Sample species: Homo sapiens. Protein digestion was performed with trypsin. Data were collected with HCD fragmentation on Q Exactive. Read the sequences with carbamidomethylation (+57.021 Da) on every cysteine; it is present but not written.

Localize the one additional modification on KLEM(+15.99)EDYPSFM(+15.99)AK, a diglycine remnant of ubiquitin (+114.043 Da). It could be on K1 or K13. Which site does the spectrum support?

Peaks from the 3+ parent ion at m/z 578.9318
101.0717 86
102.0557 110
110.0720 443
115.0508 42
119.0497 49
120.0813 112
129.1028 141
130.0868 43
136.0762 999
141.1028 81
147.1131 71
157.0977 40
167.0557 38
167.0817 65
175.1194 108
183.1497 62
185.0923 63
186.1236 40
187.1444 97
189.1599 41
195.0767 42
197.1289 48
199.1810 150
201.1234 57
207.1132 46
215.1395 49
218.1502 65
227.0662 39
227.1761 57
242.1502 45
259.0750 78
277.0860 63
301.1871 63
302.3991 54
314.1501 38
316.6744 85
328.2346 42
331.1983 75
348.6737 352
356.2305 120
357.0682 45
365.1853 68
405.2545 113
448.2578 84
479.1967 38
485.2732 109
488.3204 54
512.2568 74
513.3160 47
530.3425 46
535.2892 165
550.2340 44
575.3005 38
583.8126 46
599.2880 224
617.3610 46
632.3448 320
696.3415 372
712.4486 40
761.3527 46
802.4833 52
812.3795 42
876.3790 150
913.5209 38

There is a fit between y6^2+ at 348.6737, y5 at 599.2880 and y6 at 696.3415 and K1, and none between y6^2+ at 348.6737, y5 at 599.2880 and y6 at 696.3415 and K13. The modification sits at K1, so the peptide is K(+114.04)LEM(+15.99)EDYPSFM(+15.99)AK.

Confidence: 99%
Explained peaks:
102.06	imm. E
120.08	imm. F
129.10	y1-18
130.09	y1-17
136.08	imm. Y
147.11	y1
157.10	int(PS-28)
167.08	int(PS-18)
185.09	int(PS)
201.12	y2-17
218.15	y2
259.08	int(EM(+15.99)-18)
277.09	int(EM(+15.99))
301.19	y3-64
316.67	y6-64^2+
328.23	a2
348.67	y6^2+
356.23	b2
365.19	y3
448.26	y4-64
479.20	int(PSFM(+15.99))
485.27	b3
512.26	y4
535.29	y5-64
550.23	int(PSFM(+15.99)A)
599.29	y5
632.34	y6-64
696.34	y6
761.35	b5
812.38	b6-64
876.38	b6